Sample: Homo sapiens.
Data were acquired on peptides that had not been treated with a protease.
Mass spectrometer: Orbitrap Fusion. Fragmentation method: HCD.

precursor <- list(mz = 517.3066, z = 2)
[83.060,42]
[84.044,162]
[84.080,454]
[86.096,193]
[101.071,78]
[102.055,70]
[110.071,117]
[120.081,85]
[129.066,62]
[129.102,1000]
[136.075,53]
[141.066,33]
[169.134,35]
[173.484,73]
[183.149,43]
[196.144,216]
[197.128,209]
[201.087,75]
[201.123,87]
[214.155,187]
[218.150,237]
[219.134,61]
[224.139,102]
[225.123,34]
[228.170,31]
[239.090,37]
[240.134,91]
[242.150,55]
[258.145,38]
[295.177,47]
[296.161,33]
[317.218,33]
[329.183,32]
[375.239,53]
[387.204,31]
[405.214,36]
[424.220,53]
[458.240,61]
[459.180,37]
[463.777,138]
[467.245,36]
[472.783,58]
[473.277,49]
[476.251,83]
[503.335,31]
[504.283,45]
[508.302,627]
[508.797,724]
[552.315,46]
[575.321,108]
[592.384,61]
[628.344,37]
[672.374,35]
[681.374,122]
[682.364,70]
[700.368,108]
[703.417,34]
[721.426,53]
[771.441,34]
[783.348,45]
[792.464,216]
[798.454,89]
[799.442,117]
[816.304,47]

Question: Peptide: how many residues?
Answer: 9 residues in total.

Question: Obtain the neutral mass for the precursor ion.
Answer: 1032.599 Da, which is the difference m/z − 1.00728 multiplied by 2.

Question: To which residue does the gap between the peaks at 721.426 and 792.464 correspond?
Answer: That is a gap of 71.038, so it matches alanine (A) (residue mass 71.037).

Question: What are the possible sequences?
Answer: QLAEKFVKA
Match confidence: near certain
Other candidates: none in contention

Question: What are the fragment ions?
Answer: {"84.044": "E-18 immonium", "84.080": "K-17 immonium", "86.096": "L/I immonium", "101.071": "a1", "102.055": "E immonium", "120.081": "F immonium", "201.087": "internal AE", "201.123": "y2-17", "214.155": "a2", "218.150": "y2", "224.139": "b2-18", "225.123": "b2-17", "228.170": "internal VK", "240.134": "internal EK-18", "242.150": "b2", "258.145": "internal EK", "295.177": "b3-18", "296.161": "b3-17", "317.218": "y3", "329.183": "internal AEK", "375.239": "internal KFV", "387.204": "internal EKF-18", "405.214": "internal EKF", "424.220": "b4-18", "463.777": "b8-18^2", "472.783": "b8^2", "476.251": "internal AEKF", "503.335": "internal KFVK", "504.283": "internal EKFV", "508.302": "precursor-18^2", "508.797": "precursor-17^2", "552.315": "b5-18", "592.384": "y5", "700.368": "b6-17", "703.417": "y6-18", "721.426": "y6", "792.464": "y7", "798.454": "b7-18", "799.442": "b7-17"}

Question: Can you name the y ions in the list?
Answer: y2, y3, y5, y6 and y7.

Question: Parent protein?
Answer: Cap-specific mRNA (nucleoside-2'-O-)-methyltransferase 1 (CMTR1, Q8N1G2), residues 681 to 689.

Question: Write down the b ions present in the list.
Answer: b2 and b8.